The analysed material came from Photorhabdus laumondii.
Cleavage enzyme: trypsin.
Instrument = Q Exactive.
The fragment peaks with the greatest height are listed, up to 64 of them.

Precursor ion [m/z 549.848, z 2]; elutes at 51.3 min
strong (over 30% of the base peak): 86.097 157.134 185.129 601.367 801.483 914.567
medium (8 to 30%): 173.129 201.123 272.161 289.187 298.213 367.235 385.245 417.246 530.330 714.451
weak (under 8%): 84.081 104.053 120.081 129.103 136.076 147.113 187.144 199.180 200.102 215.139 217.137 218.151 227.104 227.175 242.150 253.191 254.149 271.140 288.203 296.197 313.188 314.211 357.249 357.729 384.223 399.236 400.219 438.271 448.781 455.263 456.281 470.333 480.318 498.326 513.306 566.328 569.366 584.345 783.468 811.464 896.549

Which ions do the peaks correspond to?
y1 +K 147.113, y2 +A 218.151, y3 +A 289.187, y4 +Q 417.246, y5 +I 530.330, y6 +A 601.367, y7 +L 714.451, y7++ 357.729, y8 +S 801.483, y9 +L 914.567, b2 +AL 185.129, b3 +L 298.213, b4 +S 385.245, b5 +L 498.326, b6 +A 569.366, y1-H2O 129.103, y2-NH3 201.123, y3-NH3 272.161, y4-H2O 399.236, y4-NH3 400.219, y5-NH3 513.306, y6-NH3 584.345, y8-H2O 783.468, y9-H2O 896.549, y9-H2O++ 448.781, b4-H2O 367.235, b5-H2O 480.318, a2 157.134, a4 357.249, a5 470.333, LL-CO internal 199.180, QA internal 200.102, LL internal 227.175, IQ internal 242.150, QAA internal 271.140, LLS-H2O internal 296.197, AIQ internal 313.188, LLS internal 314.211, AIQA internal 384.223, imm K-NH3 84.081, imm L/I 86.097

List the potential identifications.
ALLSLAIQAAK
Confidence: confident, 99%